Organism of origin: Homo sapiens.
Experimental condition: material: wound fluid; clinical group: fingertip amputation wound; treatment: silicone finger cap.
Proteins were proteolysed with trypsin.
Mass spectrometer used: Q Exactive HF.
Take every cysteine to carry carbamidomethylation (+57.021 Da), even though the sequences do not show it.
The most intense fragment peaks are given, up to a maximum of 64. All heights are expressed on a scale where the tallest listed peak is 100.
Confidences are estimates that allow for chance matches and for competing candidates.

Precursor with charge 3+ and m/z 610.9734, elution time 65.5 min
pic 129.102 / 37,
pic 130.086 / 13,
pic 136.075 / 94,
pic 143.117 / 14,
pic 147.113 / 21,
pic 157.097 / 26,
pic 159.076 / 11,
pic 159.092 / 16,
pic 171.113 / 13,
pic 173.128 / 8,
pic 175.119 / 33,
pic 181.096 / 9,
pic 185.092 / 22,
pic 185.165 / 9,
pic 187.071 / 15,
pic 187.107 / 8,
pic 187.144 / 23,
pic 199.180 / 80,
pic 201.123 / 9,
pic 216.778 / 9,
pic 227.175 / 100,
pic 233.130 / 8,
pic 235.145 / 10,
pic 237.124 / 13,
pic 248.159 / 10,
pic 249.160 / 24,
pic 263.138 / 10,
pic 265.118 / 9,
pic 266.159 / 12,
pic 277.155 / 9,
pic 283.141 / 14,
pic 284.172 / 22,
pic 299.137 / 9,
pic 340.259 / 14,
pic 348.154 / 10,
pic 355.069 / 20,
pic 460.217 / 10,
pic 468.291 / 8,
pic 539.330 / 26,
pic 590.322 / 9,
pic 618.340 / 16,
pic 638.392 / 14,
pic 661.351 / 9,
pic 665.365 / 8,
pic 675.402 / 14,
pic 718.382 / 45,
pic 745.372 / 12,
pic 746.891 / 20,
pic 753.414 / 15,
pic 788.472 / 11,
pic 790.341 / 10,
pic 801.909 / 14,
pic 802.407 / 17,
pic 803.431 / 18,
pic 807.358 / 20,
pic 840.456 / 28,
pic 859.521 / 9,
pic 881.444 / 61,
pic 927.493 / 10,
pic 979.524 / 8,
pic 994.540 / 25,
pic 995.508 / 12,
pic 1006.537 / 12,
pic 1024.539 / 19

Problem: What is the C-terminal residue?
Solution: K (lysine).

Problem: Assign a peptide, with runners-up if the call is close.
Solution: SPYPTFNPSSDVAALHK - confident

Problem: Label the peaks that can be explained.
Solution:
- 136.075: imm. Y
- 129.102: y1-H2O
- 840.456: y8
- 539.330: y5
- 157.097: a2
- 185.092: b2
- 284.172: y2
- 147.113: y1
- 807.358: b7
- 1024.539: y10
- 753.414: y7
- 638.392: y6
- 130.086: y1-NH3
- 266.159: y2-H2O
- 1006.537: y10-H2O
- 460.217: internal-PTFN
- 790.341: b7-NH3
- 348.154: b3
- 927.493: y9
- 468.291: y4

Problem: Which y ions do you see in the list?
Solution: y1, y2, y4, y5, y6, y7, y8, y9 and y10.

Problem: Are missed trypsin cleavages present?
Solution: None present.

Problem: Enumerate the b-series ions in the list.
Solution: b2, b3 and b7.